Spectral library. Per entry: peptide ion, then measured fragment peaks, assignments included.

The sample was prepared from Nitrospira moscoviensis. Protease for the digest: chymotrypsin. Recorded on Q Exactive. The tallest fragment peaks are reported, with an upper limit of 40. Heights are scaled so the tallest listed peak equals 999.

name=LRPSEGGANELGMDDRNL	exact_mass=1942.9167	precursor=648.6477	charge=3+
# ProductMz,height,Ion
136.076,820,
145.050,281,
155.082,300,
165.055,673,
166.086,216,
169.133,138,
182.082,931,
183.150,133,
185.092,109,
186.088,100,int. GGA
197.129,173,
200.103,313,
200.140,321,
219.079,152,
226.083,108,int. EGG-H2O
226.156,213,
228.135,163,y2-H2O
229.155,132,
244.093,100,int. EGG
253.167,294,b2-NH3
254.150,193,
263.141,100,
270.194,162,b2
271.141,228,
315.132,109,int. ANE
361.192,100,
402.249,145,y3
435.226,235,
506.250,135,b10²⁺
517.276,332,y4
632.298,258,y5
697.368,190,b7
740.405,129,a8
763.347,105,y6
768.397,278,b8
820.362,999,y7
882.440,261,b9
933.444,157,y8
983.492,211,a10
1011.487,420,b10
Posterior probability: 0.99

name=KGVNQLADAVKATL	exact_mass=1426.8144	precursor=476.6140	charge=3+
# ProductMz,height,Ion
101.072,112,immonium Q
120.081,200,
129.103,999,
130.086,91,
132.102,164,y1
136.076,159,
159.077,97,
159.113,74,
167.056,72,
182.082,152,
187.072,176,
193.098,62,
225.043,97,
228.170,103,
239.097,152,
246.170,297,
258.109,139,int. ADA
264.150,83,b5²⁺
285.193,78,b3
299.062,76,
300.181,422,
329.181,68,
357.176,61,int. ADAV
382.210,104,b4-NH3
399.238,77,b4
416.262,262,
432.283,233,y4
467.262,84,
485.273,108,
492.260,80,
493.241,90,
500.772,113,
510.268,290,b5-NH3
527.294,434,b5
531.352,69,y5
556.307,61,
557.315,62,
592.834,68,
640.378,138,b6
717.415,59,y7
Posterior probability: 0.99

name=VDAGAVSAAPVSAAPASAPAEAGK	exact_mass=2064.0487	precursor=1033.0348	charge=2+
# ProductMz,height,Ion
200.103,131,int. AGA
240.134,91,int. AAP
244.093,156,int. DAG
271.177,123,
275.171,146,y3
284.161,92,int. PVS
286.140,105,b3
298.140,135,int. PAE
299.172,161,int. AGAV
309.156,92,
315.131,639,int. DAGA
327.165,97,int. SAAP
340.159,101,
355.199,84,int. APVS
368.195,93,
369.178,234,int. APAE
386.205,221,y4-H2O
414.199,616,b5
426.245,177,
440.212,141,
455.183,111,
468.247,90,
483.220,291,
513.264,125,b6
554.254,340,
572.308,999,y6
625.295,186,
643.336,307,y7
653.326,103,b8-H2O
671.340,87,b8
695.339,105,
730.376,204,y8
752.397,109,
898.464,937,y10
969.504,279,y11
1040.534,113,y12
1127.561,192,y13
1323.693,856,y15
1394.741,177,y16
1552.808,160,y18
Posterior probability: 0.99